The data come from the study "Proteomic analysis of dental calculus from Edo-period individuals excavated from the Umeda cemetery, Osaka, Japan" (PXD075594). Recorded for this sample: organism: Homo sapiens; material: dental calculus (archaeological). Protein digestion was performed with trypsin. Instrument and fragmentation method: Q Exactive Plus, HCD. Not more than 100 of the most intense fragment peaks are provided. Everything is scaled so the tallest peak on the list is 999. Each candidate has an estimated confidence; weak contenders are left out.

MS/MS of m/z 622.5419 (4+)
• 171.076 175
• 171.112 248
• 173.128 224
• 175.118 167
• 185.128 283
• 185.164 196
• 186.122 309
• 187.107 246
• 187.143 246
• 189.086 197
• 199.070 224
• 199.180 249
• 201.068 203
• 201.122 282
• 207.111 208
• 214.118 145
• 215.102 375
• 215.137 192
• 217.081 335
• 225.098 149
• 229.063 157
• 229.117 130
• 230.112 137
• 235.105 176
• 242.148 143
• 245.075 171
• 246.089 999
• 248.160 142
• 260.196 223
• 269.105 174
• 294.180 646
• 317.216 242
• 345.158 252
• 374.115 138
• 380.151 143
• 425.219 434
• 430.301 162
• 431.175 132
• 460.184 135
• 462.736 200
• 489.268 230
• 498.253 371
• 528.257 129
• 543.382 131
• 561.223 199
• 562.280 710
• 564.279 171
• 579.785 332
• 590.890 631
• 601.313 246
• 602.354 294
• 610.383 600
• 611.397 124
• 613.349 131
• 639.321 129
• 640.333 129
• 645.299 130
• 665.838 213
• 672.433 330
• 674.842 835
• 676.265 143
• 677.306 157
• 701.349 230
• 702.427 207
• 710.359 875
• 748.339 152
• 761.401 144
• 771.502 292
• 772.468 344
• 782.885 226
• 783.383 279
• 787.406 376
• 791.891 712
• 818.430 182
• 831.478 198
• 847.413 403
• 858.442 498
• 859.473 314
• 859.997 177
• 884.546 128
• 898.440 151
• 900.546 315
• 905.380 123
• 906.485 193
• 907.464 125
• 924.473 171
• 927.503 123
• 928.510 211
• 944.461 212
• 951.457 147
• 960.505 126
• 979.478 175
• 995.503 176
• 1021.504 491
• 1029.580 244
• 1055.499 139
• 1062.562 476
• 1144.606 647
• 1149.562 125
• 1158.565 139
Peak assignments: 294.180 is y2; 425.219 is y3; 562.280 is y4; 677.306 is y5; 748.339 is y6; 847.413 is y7; 944.461 is y8; 601.313 is y10^2+; 674.842 is y11^2+; 710.359 is y12^2+; 791.891 is y13^2+; 528.257 is y13^3+; 246.089 is b2; 345.158 is b3; 460.184 is b4; 676.265 is b6; 665.838 is y11-18^2+; 701.349 is y12-18^2+; 782.885 is y13-18^2+; 783.383 is y13-17^2+; 229.063 is b2-17; 431.175 is int(VDTD)
Likeliest peptide: MNVDTDTQYAFTRPVADHMFK
Probability: 0.99
Chemical formula: C109H163N29O34S2
Theoretical neutral mass: 2486.1359 Da
Bond coverage: 15 of 20
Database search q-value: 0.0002
Precursor neutral mass: 2486.138 Da
Stretches of unproven order: M1-N2, T5-D6, T7-Q8, T12-R13, F20-K21